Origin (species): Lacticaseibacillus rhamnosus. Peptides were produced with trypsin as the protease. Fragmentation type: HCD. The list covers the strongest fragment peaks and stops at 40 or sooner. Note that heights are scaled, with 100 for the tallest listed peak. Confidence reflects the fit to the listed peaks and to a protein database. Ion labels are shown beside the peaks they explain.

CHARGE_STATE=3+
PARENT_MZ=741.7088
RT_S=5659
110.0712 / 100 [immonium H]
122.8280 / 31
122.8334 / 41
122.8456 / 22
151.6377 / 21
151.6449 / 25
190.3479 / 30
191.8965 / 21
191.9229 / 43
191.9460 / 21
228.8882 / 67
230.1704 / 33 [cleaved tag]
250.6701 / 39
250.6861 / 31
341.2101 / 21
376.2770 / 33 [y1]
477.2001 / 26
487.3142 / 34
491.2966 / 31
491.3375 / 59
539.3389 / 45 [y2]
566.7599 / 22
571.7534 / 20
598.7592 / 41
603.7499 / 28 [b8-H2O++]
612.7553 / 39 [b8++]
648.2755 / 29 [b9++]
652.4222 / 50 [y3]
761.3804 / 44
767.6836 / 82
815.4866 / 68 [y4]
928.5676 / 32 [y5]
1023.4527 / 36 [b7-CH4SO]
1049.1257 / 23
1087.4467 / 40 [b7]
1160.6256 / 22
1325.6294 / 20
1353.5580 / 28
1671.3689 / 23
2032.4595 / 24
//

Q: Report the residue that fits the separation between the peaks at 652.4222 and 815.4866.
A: Peak-to-peak difference 163.0644; matches tyrosine (Y), residue mass 163.0633.

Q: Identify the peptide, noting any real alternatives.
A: [TMT6plex]-M[Oxidation]YTEDDSHALYLYK[TMT6plex], firm

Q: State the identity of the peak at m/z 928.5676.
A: The peak at m/z 928.5676 comes from y5, that is, the last 5 residues (LYLYK), charge 1+.

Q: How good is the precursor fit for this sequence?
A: Error +3.3 ppm vs. calculated m/z 741.7063.

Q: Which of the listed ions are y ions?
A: y1, y2, y3, y4 and y5.

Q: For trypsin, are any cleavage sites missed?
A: No, none.